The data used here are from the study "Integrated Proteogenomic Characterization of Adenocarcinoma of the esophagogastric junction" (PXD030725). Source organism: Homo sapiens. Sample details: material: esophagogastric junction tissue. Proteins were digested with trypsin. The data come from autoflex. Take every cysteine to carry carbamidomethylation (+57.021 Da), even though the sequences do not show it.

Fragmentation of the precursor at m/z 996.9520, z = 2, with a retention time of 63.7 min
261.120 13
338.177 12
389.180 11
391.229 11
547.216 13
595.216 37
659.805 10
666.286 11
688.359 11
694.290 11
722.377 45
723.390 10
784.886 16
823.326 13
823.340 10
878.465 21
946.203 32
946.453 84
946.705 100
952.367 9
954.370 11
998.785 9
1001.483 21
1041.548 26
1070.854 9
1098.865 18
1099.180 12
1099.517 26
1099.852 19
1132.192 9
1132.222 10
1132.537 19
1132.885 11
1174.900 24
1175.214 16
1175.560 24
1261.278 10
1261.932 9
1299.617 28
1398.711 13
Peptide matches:
1. SCAEFVEEYGVVDGIYR (0.90)
Mods: only the fixed ones
Cleavages seen: 7 of 16
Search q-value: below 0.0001
Protein match: Rho GTPase-activating protein 30 (ARHGAP30, Q7Z6I6)
Taxon: Homo sapiens
Residues the ladder does not order: S1-F5, G10-V11, V12-I15, Y16-R17
Ions assigned: 338.18 y2 | 595.22 b5 | 666.29 a6 | 694.29 b6 | 722.38 y6 | 823.33 b7 | 878.47 y8 | 952.37 b8 | 1041.55 y9 | 1299.62 y11 | 1398.71 y12